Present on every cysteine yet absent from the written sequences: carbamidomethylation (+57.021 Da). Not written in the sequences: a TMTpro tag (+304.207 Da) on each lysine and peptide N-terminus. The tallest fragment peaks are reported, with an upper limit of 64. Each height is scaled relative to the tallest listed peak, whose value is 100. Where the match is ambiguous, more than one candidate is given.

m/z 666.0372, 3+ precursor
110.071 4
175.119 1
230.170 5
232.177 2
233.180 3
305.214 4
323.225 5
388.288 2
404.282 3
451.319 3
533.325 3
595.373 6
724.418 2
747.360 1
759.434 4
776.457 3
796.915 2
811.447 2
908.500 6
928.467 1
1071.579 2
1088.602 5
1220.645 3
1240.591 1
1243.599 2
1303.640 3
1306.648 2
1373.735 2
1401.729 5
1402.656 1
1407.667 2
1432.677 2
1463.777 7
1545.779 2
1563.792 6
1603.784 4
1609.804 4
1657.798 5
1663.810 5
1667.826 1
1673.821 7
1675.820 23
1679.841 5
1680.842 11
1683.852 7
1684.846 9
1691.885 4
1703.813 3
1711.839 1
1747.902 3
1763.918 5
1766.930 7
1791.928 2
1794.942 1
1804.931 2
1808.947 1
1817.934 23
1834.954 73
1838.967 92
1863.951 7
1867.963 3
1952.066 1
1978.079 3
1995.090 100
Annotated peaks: y1+ (451.319); y3+ (595.373); y4+ (724.418); y5+ (811.447); y6+ (908.500); y9+ (1220.645); y11+ (1463.777); y12++ (796.915); b1+ (404.282); b2+ (533.325); b4+ (776.457); b7+ (1088.602); b10+ (1401.729); b12+ (1545.779); b4-NH3+ (759.434); b7-NH3+ (1071.579); a10+ (1373.735); tag ion (305.214)
First choice: VESRPTNPSEGSK (confidence 90%)
Chemical formula: C72[13C]14H144N20[15N]4O29
Calculated mass: 1995.0882 Da
Precursor mass error: +0.8 ppm
Matched intensity: 12%
Backbone bonds with an ion: 8 of 12
Observed mass: 1995.090 Da
Stretches of unproven order: S3-R4, P5-N7, G11-S12

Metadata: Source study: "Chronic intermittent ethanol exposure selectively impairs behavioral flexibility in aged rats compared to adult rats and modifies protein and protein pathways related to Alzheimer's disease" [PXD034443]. Sample from Rattus norvegicus. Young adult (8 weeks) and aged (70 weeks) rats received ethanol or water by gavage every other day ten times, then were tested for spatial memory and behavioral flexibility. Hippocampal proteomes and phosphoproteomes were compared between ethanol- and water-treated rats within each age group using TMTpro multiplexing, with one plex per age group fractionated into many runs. Sample details: material: hippocampus; time: aged (70 weeks old at start); tmt mix: ethanol gavage and water gavage rats; fraction: 22. Digestion enzyme: trypsin. The measurements were made on Q Exactive HF.